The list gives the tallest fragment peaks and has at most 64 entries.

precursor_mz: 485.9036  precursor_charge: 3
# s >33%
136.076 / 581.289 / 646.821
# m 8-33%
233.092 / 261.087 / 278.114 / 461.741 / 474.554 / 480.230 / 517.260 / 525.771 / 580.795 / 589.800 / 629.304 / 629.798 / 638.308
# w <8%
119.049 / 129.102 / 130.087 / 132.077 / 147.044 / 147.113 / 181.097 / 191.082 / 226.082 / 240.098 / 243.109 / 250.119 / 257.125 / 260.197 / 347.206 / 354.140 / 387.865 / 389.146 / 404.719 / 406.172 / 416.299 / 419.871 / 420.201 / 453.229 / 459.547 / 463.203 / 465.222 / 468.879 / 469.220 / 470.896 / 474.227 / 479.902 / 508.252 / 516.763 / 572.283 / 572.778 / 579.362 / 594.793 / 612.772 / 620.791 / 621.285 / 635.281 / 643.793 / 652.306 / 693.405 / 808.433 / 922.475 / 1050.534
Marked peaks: y1 = 147.113, y2 = 260.197, y3 = 416.299, y4 = 579.362, y5 = 693.405, y5++ = 347.206, y6 = 808.433, y6++ = 404.719, y7 = 922.475, y7++ = 461.741, y8 = 1050.534, y8++ = 525.771, y9++ = 589.800, y10++ = 646.821, b2 = 278.114, b3 = 406.172, y1-H2O = 129.102, y1-NH3 = 130.087, y7-NH3++ = 453.229, y8-H2O++ = 516.763, y8-NH3++ = 517.260, y9-H2O++ = 580.795, y9-NH3++ = 581.289, y10-NH3++ = 638.308, b2-NH3 = 261.087, b3-NH3 = 389.146, a2 = 250.119, prec-H2O+++ = 479.902, prec-NH3+++ = 480.230, int NQ = 243.109, int QQ = 257.125, immonium Y = 136.076
Top candidate: YNQQNDNYRLK
Probability correct: 99%
Next best: -
Mods: none | Theoretical neutral mass: 1454.6902 Da | Precursor mass error: -0.9 ppm | Explained intensity: 77% | Observed mass: 1454.689 Da | Residues whose order the peaks leave open: none

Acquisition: Sample conditions: run type: standard. These are HCD spectra. The peptides are synthetic standards.